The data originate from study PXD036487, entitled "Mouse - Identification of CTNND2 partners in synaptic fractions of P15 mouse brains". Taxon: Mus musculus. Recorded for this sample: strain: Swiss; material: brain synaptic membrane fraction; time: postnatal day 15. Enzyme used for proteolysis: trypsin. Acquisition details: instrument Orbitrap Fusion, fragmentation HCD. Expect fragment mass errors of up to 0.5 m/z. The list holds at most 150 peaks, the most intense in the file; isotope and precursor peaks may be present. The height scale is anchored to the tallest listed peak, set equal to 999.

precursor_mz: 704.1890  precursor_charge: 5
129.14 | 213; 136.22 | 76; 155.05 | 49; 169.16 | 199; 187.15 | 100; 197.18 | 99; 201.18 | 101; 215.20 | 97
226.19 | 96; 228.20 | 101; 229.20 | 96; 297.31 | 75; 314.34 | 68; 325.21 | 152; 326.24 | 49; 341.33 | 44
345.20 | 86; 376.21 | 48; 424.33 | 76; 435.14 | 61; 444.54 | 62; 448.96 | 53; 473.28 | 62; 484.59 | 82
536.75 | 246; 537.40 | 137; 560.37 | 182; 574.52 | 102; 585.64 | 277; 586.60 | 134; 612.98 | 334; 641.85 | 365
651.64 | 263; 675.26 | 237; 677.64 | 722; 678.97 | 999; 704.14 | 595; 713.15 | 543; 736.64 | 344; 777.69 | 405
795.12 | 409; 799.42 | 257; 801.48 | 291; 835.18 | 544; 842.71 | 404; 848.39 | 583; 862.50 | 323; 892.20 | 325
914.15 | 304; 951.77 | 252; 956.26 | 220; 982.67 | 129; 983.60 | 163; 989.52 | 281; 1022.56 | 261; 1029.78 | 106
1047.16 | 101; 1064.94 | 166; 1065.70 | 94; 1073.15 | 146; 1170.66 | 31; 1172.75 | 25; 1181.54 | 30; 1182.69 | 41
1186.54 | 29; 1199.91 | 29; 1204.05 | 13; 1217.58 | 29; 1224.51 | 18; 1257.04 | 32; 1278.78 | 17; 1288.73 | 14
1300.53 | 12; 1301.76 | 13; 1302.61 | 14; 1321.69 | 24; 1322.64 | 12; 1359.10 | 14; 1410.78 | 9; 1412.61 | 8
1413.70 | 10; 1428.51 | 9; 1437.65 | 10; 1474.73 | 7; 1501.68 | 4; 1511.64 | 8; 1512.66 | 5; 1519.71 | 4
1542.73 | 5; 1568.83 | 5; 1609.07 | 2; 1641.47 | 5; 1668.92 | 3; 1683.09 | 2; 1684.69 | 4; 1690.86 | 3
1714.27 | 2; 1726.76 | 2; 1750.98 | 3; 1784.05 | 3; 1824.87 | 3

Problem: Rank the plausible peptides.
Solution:
1. AGPVQVLIVKDDHSFELDEAALNRILLSQAVR [99%]

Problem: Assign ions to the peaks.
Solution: 345.20 [y3]; 473.28 [y4]; 560.37 [y5]; 585.64 [y10^2]; 641.85 [y11^2]; 677.64 [y12^2]; 713.15 [y13^2]; 777.69 [y14^2]; 835.18 [y15^2]; 956.26 [y17^2]; 1029.78 [y18^2]; 1073.15 [y19^2]; 1257.04 [y22^2]; 914.15 [y24^3]; 951.77 [y25^3]; 989.52 [y26^3]; 1022.56 [y27^3]; 129.14 [b2]; 226.19 [b3]; 325.21 [b4]; 982.67 [b18^2]; 1047.16 [b19^2]; 435.14 [b5-H2O]; 1217.58 [b12-H2O]; 297.31 [a4]; 1064.94 [y28^3 or y19-NH3^2]

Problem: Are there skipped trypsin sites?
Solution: Uncut after K10 and R24; total 2.

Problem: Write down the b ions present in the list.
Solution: b2, b3, b4, b18 and b19.